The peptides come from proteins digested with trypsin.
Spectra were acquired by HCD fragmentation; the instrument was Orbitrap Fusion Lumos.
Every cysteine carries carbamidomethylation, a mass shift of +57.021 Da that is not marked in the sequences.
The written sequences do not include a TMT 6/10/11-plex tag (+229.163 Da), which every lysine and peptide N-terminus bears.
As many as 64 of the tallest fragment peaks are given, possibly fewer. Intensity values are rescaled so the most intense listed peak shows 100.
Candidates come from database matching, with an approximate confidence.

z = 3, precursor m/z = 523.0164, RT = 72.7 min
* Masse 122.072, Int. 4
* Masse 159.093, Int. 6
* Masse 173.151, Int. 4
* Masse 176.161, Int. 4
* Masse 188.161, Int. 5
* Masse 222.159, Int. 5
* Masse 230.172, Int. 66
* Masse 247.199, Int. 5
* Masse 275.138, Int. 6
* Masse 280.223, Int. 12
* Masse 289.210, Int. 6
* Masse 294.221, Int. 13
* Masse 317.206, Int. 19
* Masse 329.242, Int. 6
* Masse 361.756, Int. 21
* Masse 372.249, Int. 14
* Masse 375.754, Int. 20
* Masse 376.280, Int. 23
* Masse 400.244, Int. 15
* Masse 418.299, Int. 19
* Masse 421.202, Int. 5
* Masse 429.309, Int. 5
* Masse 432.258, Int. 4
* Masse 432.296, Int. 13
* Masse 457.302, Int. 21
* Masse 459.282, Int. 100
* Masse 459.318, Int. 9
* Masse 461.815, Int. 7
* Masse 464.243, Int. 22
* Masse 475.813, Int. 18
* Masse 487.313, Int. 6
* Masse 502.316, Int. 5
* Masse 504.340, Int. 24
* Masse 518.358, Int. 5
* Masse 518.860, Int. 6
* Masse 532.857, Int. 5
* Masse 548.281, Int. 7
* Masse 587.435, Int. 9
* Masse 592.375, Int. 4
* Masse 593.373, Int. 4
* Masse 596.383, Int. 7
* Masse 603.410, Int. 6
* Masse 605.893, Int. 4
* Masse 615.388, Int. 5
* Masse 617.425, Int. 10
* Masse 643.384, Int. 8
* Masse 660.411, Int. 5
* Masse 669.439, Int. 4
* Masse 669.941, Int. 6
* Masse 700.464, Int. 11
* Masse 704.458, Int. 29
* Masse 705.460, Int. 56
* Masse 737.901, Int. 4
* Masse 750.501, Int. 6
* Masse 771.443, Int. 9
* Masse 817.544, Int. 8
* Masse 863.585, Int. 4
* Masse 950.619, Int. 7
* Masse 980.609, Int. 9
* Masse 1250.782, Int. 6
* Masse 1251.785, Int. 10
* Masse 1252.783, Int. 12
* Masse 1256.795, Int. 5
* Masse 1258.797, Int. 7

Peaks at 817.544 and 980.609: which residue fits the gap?
The interval measures 163.065 and matches tyrosine (Y), residue mass 163.063.

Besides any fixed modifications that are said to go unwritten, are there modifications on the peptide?
No, none.

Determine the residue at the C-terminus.
K = lysine.

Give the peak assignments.
376.280 y(1) +K, 504.340 y(2) +Q, 617.425 y(3) +I, 704.458 y(4) +S, 817.544 y(5) +I, 980.609 y(6) +Y, 587.435 b(1) +K, 294.221 b(1)++, 750.501 b(2) +Y, 375.754 b(2)++, 863.585 b(3) +I, 432.296 b(3)++, 950.619 b(4) +S, 475.813 b(4)++, 596.383 b(6)++ +IQ, 487.313 y(2)-NH3, 230.172 tag ion

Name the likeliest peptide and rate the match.
KYISIQK
Confidence: confident, 99%

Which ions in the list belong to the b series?
b1, b2, b3, b4 and b6.